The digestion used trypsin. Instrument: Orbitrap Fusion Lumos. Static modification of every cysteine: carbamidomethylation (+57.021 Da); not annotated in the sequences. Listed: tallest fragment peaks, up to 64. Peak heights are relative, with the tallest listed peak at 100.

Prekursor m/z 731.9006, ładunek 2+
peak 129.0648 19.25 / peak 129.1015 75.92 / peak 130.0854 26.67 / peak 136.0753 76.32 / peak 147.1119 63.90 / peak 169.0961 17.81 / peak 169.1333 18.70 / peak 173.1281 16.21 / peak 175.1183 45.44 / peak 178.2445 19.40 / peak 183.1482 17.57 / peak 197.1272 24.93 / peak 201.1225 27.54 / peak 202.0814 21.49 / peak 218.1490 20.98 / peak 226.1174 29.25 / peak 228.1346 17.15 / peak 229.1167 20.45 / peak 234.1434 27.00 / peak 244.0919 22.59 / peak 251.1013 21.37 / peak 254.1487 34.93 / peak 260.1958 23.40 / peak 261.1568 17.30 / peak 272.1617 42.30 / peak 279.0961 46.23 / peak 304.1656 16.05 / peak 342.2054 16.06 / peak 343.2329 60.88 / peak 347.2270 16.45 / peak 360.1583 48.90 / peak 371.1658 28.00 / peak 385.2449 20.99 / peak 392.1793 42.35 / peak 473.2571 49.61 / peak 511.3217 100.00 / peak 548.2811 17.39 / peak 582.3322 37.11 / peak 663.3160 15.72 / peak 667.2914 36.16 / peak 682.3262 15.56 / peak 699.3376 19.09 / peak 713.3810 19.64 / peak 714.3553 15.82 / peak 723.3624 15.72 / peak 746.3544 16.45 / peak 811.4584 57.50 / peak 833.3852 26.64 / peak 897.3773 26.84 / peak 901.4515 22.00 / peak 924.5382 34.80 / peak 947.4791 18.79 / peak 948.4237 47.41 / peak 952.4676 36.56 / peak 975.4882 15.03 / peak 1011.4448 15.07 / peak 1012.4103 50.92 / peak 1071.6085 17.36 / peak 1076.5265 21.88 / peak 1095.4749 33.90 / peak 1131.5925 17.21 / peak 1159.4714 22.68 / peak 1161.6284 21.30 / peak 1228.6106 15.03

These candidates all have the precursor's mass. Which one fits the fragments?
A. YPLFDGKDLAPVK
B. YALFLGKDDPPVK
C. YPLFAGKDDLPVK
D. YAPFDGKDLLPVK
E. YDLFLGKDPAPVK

The answer is E. The counts of b and y ions that match are 2 for A, 2 for B, 2 for C, 2 for D and 9 for E.

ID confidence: confident
Explained peaks: y1+ (147.1119), y3+ (343.2329), y5+ (511.3217), y8+ (811.4584), y9+ (924.5382), y10+ (1071.6085), b2+ (279.0961), b3+ (392.1793), b8+ (952.4676), y1-H2O+ (129.1015), y1-NH3+ (130.0854), a2+ (251.1013), Imm-Y (136.0753)
Likely interfering peptide: VGFFDSM[+15.9949]DCAVAK/2 at m/z 731.82, with y2+ (218.1490), b3+ (304.1656), y5+ (548.2811), y8+ (897.3773), y10+ (1159.4714)